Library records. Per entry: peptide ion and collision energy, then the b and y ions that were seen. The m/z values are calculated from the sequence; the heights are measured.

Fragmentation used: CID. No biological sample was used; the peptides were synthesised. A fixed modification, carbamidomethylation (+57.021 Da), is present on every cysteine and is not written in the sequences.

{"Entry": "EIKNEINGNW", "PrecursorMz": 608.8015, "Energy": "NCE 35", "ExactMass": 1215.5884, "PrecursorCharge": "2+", "productMz": [205.097, 243.134, 307.661, 319.140, 371.229, 376.162, 421.224, 485.272, 487.738, 490.204, 506.757, 544.280, 727.398, 732.331, 841.441, 846.374, 898.463, 974.469, 1012.506, 1087.553], "int": [0.18, 0.03, 0.01, 0.04, 0.02, 0.11, 0.12, 0.05, 0.12, 0.22, 1.00, 0.07, 0.11, 0.03, 0.06, 0.06, 0.03, 0.09, 0.14, 0.02], "ion": ["y1+", "b2+", "b5++", "y2+", "b3+", "y3+", "b7++", "b4+", "y8++", "y4+", "b9++", "y9++", "b6+", "y6+", "b7+", "y7+", "b8+", "y8+", "b9+", "y9+"]}

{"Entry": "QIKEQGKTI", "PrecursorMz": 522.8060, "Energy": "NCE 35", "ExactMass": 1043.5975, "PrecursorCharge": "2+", "productMz": [233.150, 402.235, 406.735, 418.266, 457.259, 499.287, 546.325, 675.367, 803.462, 812.462], "int": [0.46, 0.15, 0.23, 0.31, 1.00, 0.15, 0.15, 0.15, 0.31, 0.38], "ion": ["y2+", "y7++", "b7++", "y4+", "b8++", "b4+", "y5+", "y6+", "y7+", "b7+"]}

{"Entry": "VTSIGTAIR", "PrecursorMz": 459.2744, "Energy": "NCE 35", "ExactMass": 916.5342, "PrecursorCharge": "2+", "productMz": [175.119, 201.123, 259.158, 288.155, 359.240, 401.239, 409.740, 517.309, 559.309, 630.346, 717.425, 743.430, 818.473], "int": [0.06, 0.38, 0.01, 0.11, 0.23, 0.19, 0.05, 0.86, 0.09, 0.19, 1.00, 0.03, 0.06], "ion": ["y1+", "b2+", "y5++", "b3+", "y3+", "b4+", "y8++", "y5+", "b6+", "b7+", "y7+", "b8+", "y8+"]}

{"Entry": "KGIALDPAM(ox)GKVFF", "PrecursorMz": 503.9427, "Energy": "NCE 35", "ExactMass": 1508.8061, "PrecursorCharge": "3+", "productMz": [166.086, 299.208, 313.155, 348.208, 370.245, 372.691, 383.727, 408.210, 412.223, 457.244, 483.329, 485.755, 514.250, 549.802, 570.792, 597.340, 598.356, 599.337, 606.310, 672.871, 691.363, 695.409, 744.375, 766.446, 815.412], "int": [0.09, 0.01, 0.07, 0.20, 0.06, 0.24, 0.24, 0.02, 0.03, 0.64, 0.16, 0.21, 0.08, 0.04, 0.03, 0.33, 0.37, 0.23, 0.02, 1.00, 0.02, 0.09, 0.45, 0.17, 0.01], "ion": ["y1+", "b3+", "y2+", "b7++", "b4+", "y6++", "b8++", "y7++", "y3+", "b9++", "b5+", "b10++", "y9++", "b11++", "y10++", "y5+", "b6+", "b12++", "y11++", "b13++", "y13++", "b7+", "y6+", "b8+", "y7+"]}

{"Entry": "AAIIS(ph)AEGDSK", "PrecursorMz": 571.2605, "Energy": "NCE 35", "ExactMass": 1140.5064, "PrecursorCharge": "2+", "productMz": [234.145, 256.166, 268.122, 303.640, 349.172, 369.250, 387.139, 406.193, 443.681, 500.223, 535.236, 536.248, 606.273, 607.285, 736.328, 773.271, 793.349, 886.355, 908.376, 995.408, 999.439], "int": [0.21, 0.46, 0.02, 0.03, 0.11, 0.26, 0.05, 0.28, 0.28, 1.00, 0.44, 0.17, 0.17, 0.05, 0.13, 0.78, 0.05, 0.75, 0.19, 0.05, 0.12], "ion": ["y2+", "b3+", "y5++", "y6++", "y3+", "b4+", "y7++", "y4+", "y8++", "y9++", "y5+", "b5+", "y6+", "b6+", "b7+", "y7+", "b8+", "y8+", "b9+", "b10+", "y9+"]}

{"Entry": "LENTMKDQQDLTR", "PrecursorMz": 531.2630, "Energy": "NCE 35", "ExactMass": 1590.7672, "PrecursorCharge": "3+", "productMz": [243.134, 357.177, 389.251, 416.697, 458.225, 480.726, 502.262, 504.278, 544.756, 567.782, 589.265, 602.269, 618.306, 632.336, 675.328, 739.849], "int": [0.12, 0.02, 0.03, 0.01, 0.02, 0.01, 0.06, 0.04, 0.01, 0.10, 0.01, 0.02, 0.11, 0.02, 1.00, 0.10], "ion": ["b2+", "b3+", "y3+", "b7++", "b4+", "b8++", "y8++", "y4+", "b9++", "y9++", "b5+", "b10++", "y10++", "y5+", "y11++", "y12++"]}

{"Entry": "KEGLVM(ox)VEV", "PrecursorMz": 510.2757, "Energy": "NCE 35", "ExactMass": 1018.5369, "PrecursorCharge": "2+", "productMz": [247.129, 258.145, 337.681, 346.197, 387.215, 428.250, 451.736, 493.233, 527.319, 592.301, 674.354, 762.407, 773.423, 902.465], "int": [0.14, 0.04, 0.06, 0.11, 0.10, 0.23, 1.00, 0.30, 0.32, 0.10, 0.29, 0.02, 0.63, 0.57], "ion": ["y2+", "b2+", "b6++", "y3+", "b7++", "b4+", "b8++", "y4+", "b5+", "y5+", "b6+", "y7+", "b7+", "b8+"]}

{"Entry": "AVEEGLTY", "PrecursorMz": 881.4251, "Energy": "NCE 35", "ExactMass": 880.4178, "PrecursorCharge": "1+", "productMz": [283.129, 300.155, 429.198, 453.234, 486.219, 582.277, 599.304, 700.351, 711.320], "int": [0.02, 0.02, 0.06, 0.02, 0.08, 0.15, 0.74, 1.00, 0.16], "ion": ["y2+", "b3+", "b4+", "y4+", "b5+", "y5+", "b6+", "b7+", "y6+"]}

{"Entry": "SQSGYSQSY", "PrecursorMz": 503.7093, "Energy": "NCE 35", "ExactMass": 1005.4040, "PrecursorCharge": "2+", "productMz": [182.081, 216.098, 269.113, 303.130, 397.172, 484.204, 523.215, 610.247, 647.267, 738.305, 825.337], "int": [0.05, 0.03, 0.05, 0.01, 0.03, 1.00, 0.95, 0.02, 0.01, 0.07, 0.09], "ion": ["y1+", "b2+", "y2+", "b3+", "y3+", "y4+", "b5+", "b6+", "y5+", "b7+", "b8+"]}

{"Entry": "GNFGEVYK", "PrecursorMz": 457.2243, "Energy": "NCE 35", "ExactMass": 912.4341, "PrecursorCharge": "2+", "productMz": [147.113, 172.072, 298.158, 310.176, 319.140, 371.692, 376.162, 409.245, 428.714, 505.204, 538.287, 595.309, 604.273, 742.377, 767.336], "int": [0.11, 0.33, 0.04, 0.28, 0.40, 0.18, 0.02, 0.21, 0.07, 0.04, 0.14, 0.97, 0.06, 1.00, 0.10], "ion": ["y1+", "b2+", "y5++", "y2+", "b3+", "y6++", "b4+", "y3+", "y7++", "b5+", "y4+", "y5+", "b6+", "y6+", "b7+"]}

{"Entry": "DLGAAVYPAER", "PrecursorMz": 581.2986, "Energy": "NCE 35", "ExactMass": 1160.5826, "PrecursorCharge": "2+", "productMz": [175.119, 229.118, 286.140, 304.162, 357.177, 375.199, 403.214, 428.214, 467.243, 472.251, 523.785, 527.282, 635.315, 690.346, 734.383, 805.420, 876.457, 933.479, 987.478], "int": [0.02, 0.05, 0.10, 0.01, 0.19, 0.01, 0.01, 0.30, 0.06, 0.31, 0.08, 0.64, 1.00, 0.22, 0.48, 0.42, 0.04, 0.11, 0.03], "ion": ["y1+", "b2+", "b3+", "y2+", "b4+", "y3+", "y7++", "b5+", "y9++", "y4+", "y10++", "b6+", "y5+", "b7+", "y6+", "y7+", "y8+", "y9+", "b10+"]}

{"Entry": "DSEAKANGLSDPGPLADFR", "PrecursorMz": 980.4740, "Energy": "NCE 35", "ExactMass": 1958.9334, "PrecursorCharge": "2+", "productMz": [322.187, 403.146, 602.278, 716.321, 718.388, 775.410, 779.405, 814.923, 872.462, 879.444, 886.427, 922.961, 1074.521, 1088.485, 1187.605, 1244.627, 1358.670, 1429.707, 1523.734, 1638.761], "int": [0.10, 0.01, 0.03, 0.02, 0.02, 0.01, 0.02, 0.04, 1.00, 0.01, 0.03, 0.11, 0.05, 0.60, 0.02, 0.04, 0.04, 0.06, 0.01, 0.08], "ion": ["y2+", "b4+", "b6+", "b7+", "y6+", "y7+", "y15++", "y16++", "y8+", "y17++", "b9+", "y18++", "y10+", "b11+", "y11+", "y12+", "y13+", "y14+", "b16+", "b17+"]}

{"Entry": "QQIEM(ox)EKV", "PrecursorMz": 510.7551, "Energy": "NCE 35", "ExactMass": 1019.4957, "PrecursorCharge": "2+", "productMz": [246.181, 257.124, 326.155, 370.208, 375.224, 382.697, 446.726, 452.216, 499.251, 522.259, 646.286, 651.302, 764.386, 775.329, 892.444, 903.424], "int": [0.23, 0.07, 0.07, 0.05, 0.23, 0.12, 0.09, 0.23, 0.17, 0.49, 0.04, 1.00, 0.54, 0.12, 0.01, 0.03], "ion": ["y2+", "b2+", "y5++", "b3+", "y3+", "y6++", "y7++", "b7++", "b4+", "y4+", "b5+", "y5+", "y6+", "b6+", "y7+", "b7+"]}

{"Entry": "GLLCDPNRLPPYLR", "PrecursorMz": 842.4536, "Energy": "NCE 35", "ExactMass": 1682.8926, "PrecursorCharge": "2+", "productMz": [457.782, 563.330, 645.372, 757.401, 758.456, 813.943, 926.451, 1039.535, 1125.653, 1509.788], "int": [0.01, 1.00, 0.16, 0.02, 0.05, 0.03, 0.03, 0.07, 0.01, 0.03], "ion": ["y7++", "y9++", "y5+", "y12++", "y6+", "y13++", "b8+", "b9+", "y9+", "b13+"]}